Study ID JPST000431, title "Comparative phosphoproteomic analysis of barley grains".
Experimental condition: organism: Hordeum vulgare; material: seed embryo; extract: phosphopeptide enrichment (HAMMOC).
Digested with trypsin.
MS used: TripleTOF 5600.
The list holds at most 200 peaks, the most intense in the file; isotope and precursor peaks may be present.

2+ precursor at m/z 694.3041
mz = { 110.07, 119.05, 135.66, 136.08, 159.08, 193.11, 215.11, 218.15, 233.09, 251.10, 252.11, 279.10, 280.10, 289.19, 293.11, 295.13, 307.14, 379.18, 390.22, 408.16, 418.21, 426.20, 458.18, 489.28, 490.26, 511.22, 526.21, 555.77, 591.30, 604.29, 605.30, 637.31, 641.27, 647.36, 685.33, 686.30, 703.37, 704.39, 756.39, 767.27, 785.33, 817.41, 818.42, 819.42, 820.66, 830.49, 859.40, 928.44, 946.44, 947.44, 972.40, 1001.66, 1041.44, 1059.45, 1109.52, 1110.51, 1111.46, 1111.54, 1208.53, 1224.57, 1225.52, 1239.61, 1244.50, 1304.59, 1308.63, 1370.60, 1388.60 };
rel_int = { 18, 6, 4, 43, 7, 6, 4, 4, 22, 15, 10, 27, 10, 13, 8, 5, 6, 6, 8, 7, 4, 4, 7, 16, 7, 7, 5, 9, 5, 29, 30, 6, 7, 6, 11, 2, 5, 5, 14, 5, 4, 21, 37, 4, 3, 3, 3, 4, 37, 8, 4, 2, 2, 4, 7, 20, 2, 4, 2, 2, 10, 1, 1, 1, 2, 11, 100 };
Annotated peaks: immonium Y (136.08); y9 (946.44); y6 (604.29); b2 (279.10); y8 (817.41); a2 (251.10); y3 (289.19); b2 isotope (280.10); y9 isotope (947.44); y10 (1109.52); y7 (703.37); y2 (218.15); y9-H2O (928.44)
Best match: YDYENVDAEAAK, probability 0.99
Theoretical neutral mass: 1386.5939 Da | Precursor error: -0.2 ppm | Explained intensity: 31% | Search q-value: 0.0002 | Precursor neutral mass: 1386.594 Da | Stretches of unproven order: Y1-D2, D7-E9, A11-K12